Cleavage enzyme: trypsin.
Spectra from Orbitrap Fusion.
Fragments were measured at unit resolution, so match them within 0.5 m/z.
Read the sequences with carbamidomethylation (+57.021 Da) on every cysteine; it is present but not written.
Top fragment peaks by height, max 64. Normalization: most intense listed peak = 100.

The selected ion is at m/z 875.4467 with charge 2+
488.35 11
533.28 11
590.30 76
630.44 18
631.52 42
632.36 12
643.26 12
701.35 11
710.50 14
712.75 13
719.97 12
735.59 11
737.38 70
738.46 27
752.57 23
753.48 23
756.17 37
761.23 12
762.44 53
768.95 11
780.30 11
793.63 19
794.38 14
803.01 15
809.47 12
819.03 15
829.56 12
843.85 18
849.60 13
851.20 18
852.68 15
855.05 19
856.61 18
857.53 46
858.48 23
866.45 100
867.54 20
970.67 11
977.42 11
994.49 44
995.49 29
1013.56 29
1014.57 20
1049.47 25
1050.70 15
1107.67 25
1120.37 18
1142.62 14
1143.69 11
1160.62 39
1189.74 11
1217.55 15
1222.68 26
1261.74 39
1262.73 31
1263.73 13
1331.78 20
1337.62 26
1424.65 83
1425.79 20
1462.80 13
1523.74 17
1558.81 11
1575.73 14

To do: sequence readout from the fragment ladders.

Precursor m/z = 875.4467, charge = 2+, neutral mass = 1748.879 Da.

We read the y series from the C-terminus, starting from water plus a proton (19.018):
y ion 533.28: +514.26 = an unresolved gap
y ion 590.30: +57.02 = G
y ion 737.38: +147.08 = F
y ion 994.49: +257.11 = a gap consistent with A + W, or C(+57.02) + P, or E + K/Q, or R + T
y ion 1107.67: +113.18 = L/I
y ion 1222.68: +115.01 = D
y ion 1337.62: +114.94 = D
y ion 1424.65: +87.03 = S
y ion 1523.74: +99.09 = V
Subtracting the last y ion from MH+: 226.15 = a gap consistent with E + P, or L/I + L/I

The b series goes from the N-terminus, and its starting value is a proton (1.007):
b ion 643.26: +642.25 = an unresolved gap
b ion 1013.56: +370.30 = an unresolved gap
b ion 1160.62: +147.06 = F
b ion 1217.55: +56.93 = G
b ion 1331.78: +114.23 = N
b ion 1462.80: +131.02 = M
b ion 1575.73: +112.93 = L/I
Beyond the last b ion, up to the whole peptide (MH+, less water): 156.15 = R

These steps get as far as [226.15 Da]VSDDL[257.11 Da]FGNMLR, leaving the gaps open. Leu and Ile weigh the same, so both are written L.

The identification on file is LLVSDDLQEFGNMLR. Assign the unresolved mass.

226.15 = LL (calculated 226.168)
257.11 = QE (calculated 257.101)
Calculated mass 1748.877 Da; observed 1748.879 Da.

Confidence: 99%
Identified fragments: 533.28 -> y4+, 590.30 -> y5+, 643.26 -> b6+, 737.38 -> y6+, 762.44 -> y13++, 819.03 -> y14++, 994.49 -> y8+, 1013.56 -> b9+, 1014.57 -> b9+ 13C, 1107.67 -> y9+, 1142.62 -> b10-H2O+, 1143.69 -> b10-H2O+ 13C, 1160.62 -> b10+, 1217.55 -> b11+, 1222.68 -> y10+, 1331.78 -> b12+, 1337.62 -> y11+, 1424.65 -> y12+, 1425.79 -> y12+ 13C, 1462.80 -> b13+, 1523.74 -> y13+, 1558.81 -> b14-NH3+, 1575.73 -> b14+